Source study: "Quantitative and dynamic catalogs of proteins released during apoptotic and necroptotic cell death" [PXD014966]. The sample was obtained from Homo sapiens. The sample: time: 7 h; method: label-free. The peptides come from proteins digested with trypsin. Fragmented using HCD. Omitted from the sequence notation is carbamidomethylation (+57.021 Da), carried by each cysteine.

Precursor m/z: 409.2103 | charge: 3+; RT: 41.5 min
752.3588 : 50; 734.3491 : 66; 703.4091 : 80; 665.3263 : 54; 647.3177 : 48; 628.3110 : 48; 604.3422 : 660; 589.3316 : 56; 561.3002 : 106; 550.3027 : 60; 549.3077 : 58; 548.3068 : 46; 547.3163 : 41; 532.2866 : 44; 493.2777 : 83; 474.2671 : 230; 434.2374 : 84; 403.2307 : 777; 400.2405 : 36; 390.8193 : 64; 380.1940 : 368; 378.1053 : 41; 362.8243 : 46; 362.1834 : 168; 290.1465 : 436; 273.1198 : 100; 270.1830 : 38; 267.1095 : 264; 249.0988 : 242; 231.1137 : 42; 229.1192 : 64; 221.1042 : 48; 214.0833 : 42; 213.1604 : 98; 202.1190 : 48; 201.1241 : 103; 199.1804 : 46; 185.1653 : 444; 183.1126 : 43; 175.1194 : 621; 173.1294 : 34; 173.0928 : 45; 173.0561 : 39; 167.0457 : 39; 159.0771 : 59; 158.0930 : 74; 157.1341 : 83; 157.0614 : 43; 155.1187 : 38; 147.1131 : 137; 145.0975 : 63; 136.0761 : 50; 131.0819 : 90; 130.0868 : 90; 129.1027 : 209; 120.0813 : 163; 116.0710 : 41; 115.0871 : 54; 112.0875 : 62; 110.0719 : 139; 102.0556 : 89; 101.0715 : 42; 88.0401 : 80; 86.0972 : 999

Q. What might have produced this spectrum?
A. EHLLGDSAIDR
Posterior probability: 99%
Next best: none

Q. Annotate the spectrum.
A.
m/z 175.1194: y_1 +R
m/z 290.1465: y_2 +D
m/z 403.2307: y_3 +I
m/z 202.1190: y_3++
m/z 474.2671: y_4 +A
m/z 561.3002: y_5 +S
m/z 267.1095: b_2 +EH
m/z 380.1940: b_3 +L
m/z 493.2777: b_4 +L
m/z 550.3027: b_5 +G
m/z 665.3263: b_6 +D
m/z 752.3588: b_7 +S
m/z 158.0930: y_1-NH3
m/z 273.1198: y_2-NH3
m/z 249.0988: b_2-H2O
m/z 362.1834: b_3-H2O
m/z 532.2866: b_5-H2O
m/z 647.3177: b_6-H2O
m/z 734.3491: b_7-H2O
m/z 102.0556: a_1
m/z 131.0819: internal SA-CO
m/z 159.0771: internal SA
m/z 173.0561: internal GD
m/z 201.1241: internal ID-CO
m/z 229.1192: internal ID
m/z 86.0972: imm(L/I)
m/z 88.0401: imm(D)
m/z 110.0719: imm(H)
m/z 112.0875: imm(R-NH3)

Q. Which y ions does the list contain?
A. y1, y2, y3, y4 and y5.